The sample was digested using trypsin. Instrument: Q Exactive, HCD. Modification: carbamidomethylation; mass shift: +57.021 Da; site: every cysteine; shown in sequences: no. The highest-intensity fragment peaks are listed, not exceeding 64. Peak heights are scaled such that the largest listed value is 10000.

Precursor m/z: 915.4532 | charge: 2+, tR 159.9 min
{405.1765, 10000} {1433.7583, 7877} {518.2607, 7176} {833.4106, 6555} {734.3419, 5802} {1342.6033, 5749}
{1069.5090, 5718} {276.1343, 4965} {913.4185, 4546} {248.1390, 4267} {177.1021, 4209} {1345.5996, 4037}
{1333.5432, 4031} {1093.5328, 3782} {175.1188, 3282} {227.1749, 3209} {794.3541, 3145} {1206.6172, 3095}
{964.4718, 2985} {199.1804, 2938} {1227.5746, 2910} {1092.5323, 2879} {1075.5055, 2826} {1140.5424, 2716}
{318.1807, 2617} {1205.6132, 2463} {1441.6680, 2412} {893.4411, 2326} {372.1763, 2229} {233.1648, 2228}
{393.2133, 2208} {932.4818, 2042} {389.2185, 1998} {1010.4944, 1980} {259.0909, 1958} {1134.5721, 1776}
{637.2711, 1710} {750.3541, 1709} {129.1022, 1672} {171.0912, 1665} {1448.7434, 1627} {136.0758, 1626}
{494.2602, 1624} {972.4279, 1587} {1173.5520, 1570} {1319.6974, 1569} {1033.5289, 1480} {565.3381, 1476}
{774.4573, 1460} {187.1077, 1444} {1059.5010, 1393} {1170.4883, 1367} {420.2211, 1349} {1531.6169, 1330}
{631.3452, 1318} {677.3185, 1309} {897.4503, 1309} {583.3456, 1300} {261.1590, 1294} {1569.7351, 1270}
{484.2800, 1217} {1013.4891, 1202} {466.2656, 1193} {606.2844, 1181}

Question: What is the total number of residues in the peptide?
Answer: Residues: 17.

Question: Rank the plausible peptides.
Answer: FLGAVDSAGVYLNCSTR, probable, 90%

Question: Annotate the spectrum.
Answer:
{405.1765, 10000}[unknown] {1433.7583, 7877}[unknown] {518.2607, 7176}[unknown] {833.4106, 6555}[unknown] {734.3419, 5802}[unknown] {1342.6033, 5749}[y12]
{1069.5090, 5718}[y9] {276.1343, 4965}[unknown] {913.4185, 4546}[y7] {248.1390, 4267}[unknown] {177.1021, 4209}[unknown] {1345.5996, 4037}[unknown]
{1333.5432, 4031}[unknown] {1093.5328, 3782}[unknown] {175.1188, 3282}[y1] {227.1749, 3209}[unknown] {794.3541, 3145}[unknown] {1206.6172, 3095}[unknown]
{964.4718, 2985}[unknown] {199.1804, 2938}[unknown] {1227.5746, 2910}[y11] {1092.5323, 2879}[unknown] {1075.5055, 2826}[unknown] {1140.5424, 2716}[y10]
{318.1807, 2617}[b3] {1205.6132, 2463}[unknown] {1441.6680, 2412}[y13] {893.4411, 2326}[unknown] {372.1763, 2229}[unknown] {233.1648, 2228}[a2]
{393.2133, 2208}[unknown] {932.4818, 2042}[unknown] {389.2185, 1998}[b4] {1010.4944, 1980}[unknown] {259.0909, 1958}[unknown] {1134.5721, 1776}[unknown]
{637.2711, 1710}[y5] {750.3541, 1709}[y6] {129.1022, 1672}[unknown] {171.0912, 1665}[unknown] {1448.7434, 1627}[unknown] {136.0758, 1626}[immonium Y]
{494.2602, 1624}[unknown] {972.4279, 1587}[unknown] {1173.5520, 1570}[unknown] {1319.6974, 1569}[unknown] {1033.5289, 1480}[unknown] {565.3381, 1476}[unknown]
{774.4573, 1460}[unknown] {187.1077, 1444}[unknown] {1059.5010, 1393}[unknown] {1170.4883, 1367}[unknown] {420.2211, 1349}[unknown] {1531.6169, 1330}[unknown]
{631.3452, 1318}[unknown] {677.3185, 1309}[unknown] {897.4503, 1309}[unknown] {583.3456, 1300}[unknown] {261.1590, 1294}[b2] {1569.7351, 1270}[y15]
{484.2800, 1217}[unknown] {1013.4891, 1202}[unknown] {466.2656, 1193}[unknown] {606.2844, 1181}[unknown]

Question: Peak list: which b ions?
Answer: b2, b3 and b4.

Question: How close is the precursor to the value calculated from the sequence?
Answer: Against the calculated m/z of 915.4462, the error is +7.7 ppm.

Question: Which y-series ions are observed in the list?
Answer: y1, y5, y6, y7, y9, y10, y11, y12, y13 and y15.